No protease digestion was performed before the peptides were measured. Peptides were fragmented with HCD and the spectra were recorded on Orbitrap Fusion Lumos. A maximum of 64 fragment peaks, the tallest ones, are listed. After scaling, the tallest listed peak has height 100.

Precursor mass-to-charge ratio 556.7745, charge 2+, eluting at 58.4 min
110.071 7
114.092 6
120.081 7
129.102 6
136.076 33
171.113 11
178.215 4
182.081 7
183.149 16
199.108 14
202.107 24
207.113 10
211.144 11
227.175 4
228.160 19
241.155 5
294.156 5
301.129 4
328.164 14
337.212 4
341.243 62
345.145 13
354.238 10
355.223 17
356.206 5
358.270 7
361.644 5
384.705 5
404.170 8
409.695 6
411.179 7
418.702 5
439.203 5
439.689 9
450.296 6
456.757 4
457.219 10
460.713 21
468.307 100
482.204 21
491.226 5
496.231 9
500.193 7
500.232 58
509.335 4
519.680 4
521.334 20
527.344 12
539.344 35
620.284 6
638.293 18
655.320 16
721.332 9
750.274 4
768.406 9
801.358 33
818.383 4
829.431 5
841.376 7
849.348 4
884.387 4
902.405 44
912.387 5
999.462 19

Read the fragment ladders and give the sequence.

The uncharged mass of the precursor at m/z 556.7745 (2+) is 1111.534 Da.

y ladder, read from the C-terminal end, beginning with water plus a proton (19.018):
y1 182.081: +163.063 = Y
y2 345.145: +163.064 = Y
y3 482.204: +137.059 = H
y? 638.293: +156.089 = a mass that would fit R, or G + V
y? 801.358: +163.065 = Y
y? 902.405: +101.047 = T
y? 999.462: +97.057 = P
Beyond the last y ion, up to the whole peptide (MH+): 113.08 = L/I

The b-ion series, read from the N-terminus, with a start of 1.007 (one proton):
b2 211.144: +210.137 = a mass that would fit L/I + P
b? 768.406: +557.262 = a gap, left open
Gap from the last b ion to MH+ - H2O: 326.13 = maybe Y + Y

These singly charged ions give only part of the sequence: LPTY<gap 156.089>HYY. Each L may be isoleucine.

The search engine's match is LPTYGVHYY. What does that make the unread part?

156.089 = GV (calculated 156.090)
Its calculated mass is 1111.534 Da, and the precursor gives 1111.534.

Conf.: 99%
Ions assigned:
110.07 → imm(H)
136.08 → imm(Y)
182.08 → y1
183.15 → a2
211.14 → b2
294.16 → internal-GVH
345.15 → y2
384.71 → b7^2
457.22 → internal-YGVH
482.20 → y3
491.23 → y8-H2O^2
500.23 → y8^2
638.29 → y5
655.32 → internal-PTYGVH
768.41 → b7
801.36 → y6
884.39 → y7-H2O
902.41 → y7
999.46 → y8